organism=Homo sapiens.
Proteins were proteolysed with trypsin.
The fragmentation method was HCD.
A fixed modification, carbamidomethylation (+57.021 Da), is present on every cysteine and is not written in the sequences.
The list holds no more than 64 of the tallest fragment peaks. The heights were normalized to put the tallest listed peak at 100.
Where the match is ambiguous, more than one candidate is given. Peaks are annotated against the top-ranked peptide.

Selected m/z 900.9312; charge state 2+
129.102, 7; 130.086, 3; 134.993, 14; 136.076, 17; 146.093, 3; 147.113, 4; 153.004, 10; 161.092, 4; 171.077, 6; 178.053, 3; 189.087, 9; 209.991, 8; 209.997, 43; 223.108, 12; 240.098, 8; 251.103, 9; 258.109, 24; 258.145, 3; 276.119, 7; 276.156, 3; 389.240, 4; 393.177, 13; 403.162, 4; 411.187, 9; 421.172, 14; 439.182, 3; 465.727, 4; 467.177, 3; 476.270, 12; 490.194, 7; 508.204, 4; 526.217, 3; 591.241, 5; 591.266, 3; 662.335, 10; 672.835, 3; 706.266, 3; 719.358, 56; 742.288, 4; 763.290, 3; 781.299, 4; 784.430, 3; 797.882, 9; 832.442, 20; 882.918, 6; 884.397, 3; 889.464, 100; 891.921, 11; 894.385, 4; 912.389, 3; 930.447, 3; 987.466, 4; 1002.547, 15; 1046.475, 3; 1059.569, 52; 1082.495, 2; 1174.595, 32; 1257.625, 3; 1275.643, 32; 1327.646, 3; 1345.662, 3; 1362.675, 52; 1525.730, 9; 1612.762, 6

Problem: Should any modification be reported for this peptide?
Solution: No, none to report.

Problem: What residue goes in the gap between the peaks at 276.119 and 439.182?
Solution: For a gap of 163.063, the match is tyrosine (Y), with residue mass 163.063.

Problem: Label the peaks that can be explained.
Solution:
147.113: y1 +K
276.156: y2 +E
389.240: y3 +L
476.270: y4 +S
662.335: y6 +GE
719.358: y7 +G
832.442: y8 +L
889.464: y9 +G
1002.547: y10 +L
1059.569: y11 +G
1174.595: y12 +D
1275.643: y13 +T
1362.675: y14 +S
1612.762: y16 +SY
189.087: b2 +TS
276.119: b3 +S
439.182: b4 +Y
526.217: b5 +S
742.288: b7 +TD
912.389: b9 +GL
1082.495: b11 +GL
129.102: y1-H2O
130.086: y1-NH3
258.145: y2-H2O
1257.625: y13-H2O
672.835: y14-H2O 2+
797.882: y16-H2O 2+
171.077: b2-H2O
258.109: b3-H2O
421.172: b4-H2O
508.204: b5-H2O
781.299: b8-H2O
894.385: b9-H2O
161.092: a2
411.187: a4
884.397: a9
891.921: precursor-H2O 2+
223.108: int. SY-CO
251.103: int. SY
467.177: int. YSTD
136.076: immonium Y

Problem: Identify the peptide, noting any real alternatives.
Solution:
  TSSYSTDGLGLGGESLEK [0.99]